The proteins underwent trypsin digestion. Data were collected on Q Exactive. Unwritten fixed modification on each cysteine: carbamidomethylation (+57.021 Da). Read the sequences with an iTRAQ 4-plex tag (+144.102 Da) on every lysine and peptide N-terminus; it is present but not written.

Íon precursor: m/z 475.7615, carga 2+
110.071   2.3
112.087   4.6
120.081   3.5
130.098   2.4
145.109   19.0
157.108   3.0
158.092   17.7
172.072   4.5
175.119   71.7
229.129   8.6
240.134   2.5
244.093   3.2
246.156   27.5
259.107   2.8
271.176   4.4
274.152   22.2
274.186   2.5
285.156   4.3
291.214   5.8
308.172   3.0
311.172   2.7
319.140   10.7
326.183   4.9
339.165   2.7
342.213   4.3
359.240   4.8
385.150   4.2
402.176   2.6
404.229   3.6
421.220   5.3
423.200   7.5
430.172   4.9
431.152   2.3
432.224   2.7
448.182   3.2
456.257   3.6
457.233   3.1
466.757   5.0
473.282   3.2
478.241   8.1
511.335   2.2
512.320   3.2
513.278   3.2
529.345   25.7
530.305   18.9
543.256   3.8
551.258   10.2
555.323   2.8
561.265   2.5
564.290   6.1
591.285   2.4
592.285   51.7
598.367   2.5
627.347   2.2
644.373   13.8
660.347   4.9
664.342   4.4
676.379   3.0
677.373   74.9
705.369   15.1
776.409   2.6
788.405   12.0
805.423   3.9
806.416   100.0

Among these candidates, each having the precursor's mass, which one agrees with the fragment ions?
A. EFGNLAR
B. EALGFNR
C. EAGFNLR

Option A: EFGNLAR.

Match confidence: near certain, 99%
Peak labels: immonium R-17 at 112.087 | immonium F at 120.081 | tag ion at 145.109 | y1-18 at 157.108 | y1-17 at 158.092 | internal GN at 172.072 | y1 at 175.119 | y2-17 at 229.129 | y2 at 246.156 | b1 at 274.152 | internal GNL at 285.156 | internal FGN at 319.140 | y3-17 at 342.213 | y3 at 359.240 | b2 at 421.220 | internal FGNL at 432.224 | y4-17 at 456.257 | parent-18(2+) at 466.757 | y4 at 473.282 | b3 at 478.241 | y5-17 at 513.278 | y5 at 530.305 | a4 at 564.290 | b4 at 592.285 | y6-17 at 660.347 | y6 at 677.373 | b5 at 705.369 | b6 at 776.409